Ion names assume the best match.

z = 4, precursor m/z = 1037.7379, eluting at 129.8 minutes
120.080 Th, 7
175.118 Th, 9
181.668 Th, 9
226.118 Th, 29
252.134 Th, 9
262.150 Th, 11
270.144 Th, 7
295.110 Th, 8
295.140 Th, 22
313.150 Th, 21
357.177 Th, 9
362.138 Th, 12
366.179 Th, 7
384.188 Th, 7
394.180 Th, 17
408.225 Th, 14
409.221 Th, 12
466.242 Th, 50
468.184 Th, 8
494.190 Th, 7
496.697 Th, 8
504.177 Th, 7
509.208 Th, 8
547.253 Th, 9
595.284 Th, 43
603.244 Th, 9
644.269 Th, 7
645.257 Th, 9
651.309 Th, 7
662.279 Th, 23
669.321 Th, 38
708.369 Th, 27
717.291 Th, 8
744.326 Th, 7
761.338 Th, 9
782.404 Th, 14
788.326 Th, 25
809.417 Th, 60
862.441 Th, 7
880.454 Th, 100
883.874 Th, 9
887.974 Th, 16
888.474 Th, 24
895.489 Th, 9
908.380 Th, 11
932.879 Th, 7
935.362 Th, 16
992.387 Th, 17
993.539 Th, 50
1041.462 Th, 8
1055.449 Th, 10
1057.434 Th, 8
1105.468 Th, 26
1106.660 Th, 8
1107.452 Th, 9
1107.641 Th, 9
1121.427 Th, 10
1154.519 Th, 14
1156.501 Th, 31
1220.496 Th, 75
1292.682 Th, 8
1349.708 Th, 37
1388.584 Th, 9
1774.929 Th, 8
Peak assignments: y1 = 175.118 | y2 = 262.150 | y3 = 409.221 | y4 = 466.242 | y5 = 595.284 | y6 = 708.369 | y7 = 809.417 | y8 = 880.454 | y9 = 993.539 | y12 = 1292.682 | y13 = 1349.708 | y17 = 1774.929 | y17++ = 887.974 | b7 = 644.269 | b10 = 935.362 | b11 = 992.387 | b12 = 1105.468 | b13 = 1220.496 | b15 = 1388.584 | y8-H2O = 862.441 | internal-PQ = 226.118 | internal-PAT-H2O = 252.134 | internal-PAT = 270.144 | internal-M(+15.99)F = 295.110 | internal-PQS-H2O = 295.140 | internal-PQS = 313.150 | internal-IGAD = 357.177 | internal-DVM(+15.99) = 362.138 | internal-PATN = 384.188 | internal-VM(+15.99)F = 394.180 | internal-TNYD = 494.190 | internal-DVM(+15.99)F = 509.208 | internal-PATNY = 547.253 | internal-PATNYD = 662.279 | Imm-F = 120.080 | y17++ M+1 = 888.474
Peptide call: VPMGSDGGAM(+31.99)GLDPATNYDVM(+15.99)FVPQSIGADLIATIEGFSR (confidence 0.35); else another sequence or form (confidence 0.65)

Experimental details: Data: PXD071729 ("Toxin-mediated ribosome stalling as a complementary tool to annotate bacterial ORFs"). The material is from Mycobacterium tuberculosis H37Rv. Protein cleavage by trypsin. Acquired on Orbitrap Eclipse.